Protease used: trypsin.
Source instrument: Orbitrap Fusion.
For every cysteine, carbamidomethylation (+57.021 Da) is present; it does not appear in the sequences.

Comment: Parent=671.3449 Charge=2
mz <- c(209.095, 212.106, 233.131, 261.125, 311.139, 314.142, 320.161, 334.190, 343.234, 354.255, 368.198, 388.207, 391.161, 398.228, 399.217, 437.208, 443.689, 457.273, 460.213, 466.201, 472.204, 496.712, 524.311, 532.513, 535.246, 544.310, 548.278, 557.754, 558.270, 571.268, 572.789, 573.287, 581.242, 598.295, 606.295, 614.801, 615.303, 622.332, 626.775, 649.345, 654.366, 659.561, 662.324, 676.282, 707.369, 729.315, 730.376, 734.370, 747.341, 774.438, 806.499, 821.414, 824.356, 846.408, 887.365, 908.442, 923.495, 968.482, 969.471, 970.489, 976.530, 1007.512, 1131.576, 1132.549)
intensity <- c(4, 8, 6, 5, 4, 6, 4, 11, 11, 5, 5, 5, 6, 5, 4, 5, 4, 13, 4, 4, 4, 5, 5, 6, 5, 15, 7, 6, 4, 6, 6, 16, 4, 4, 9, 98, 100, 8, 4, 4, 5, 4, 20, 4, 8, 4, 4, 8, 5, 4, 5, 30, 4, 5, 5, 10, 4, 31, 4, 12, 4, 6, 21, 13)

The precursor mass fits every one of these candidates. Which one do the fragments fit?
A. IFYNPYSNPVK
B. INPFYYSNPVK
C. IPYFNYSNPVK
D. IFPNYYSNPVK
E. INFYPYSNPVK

C, i.e. IPYFNYSNPVK.

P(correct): 99%
Fragment ions:
mz,ion
615.303,y10++ iso1
614.801,y10++
968.482,y8
821.414,y7
544.310,y5
457.273,y4
343.234,y3
606.295,y10-NH3++
707.369,y6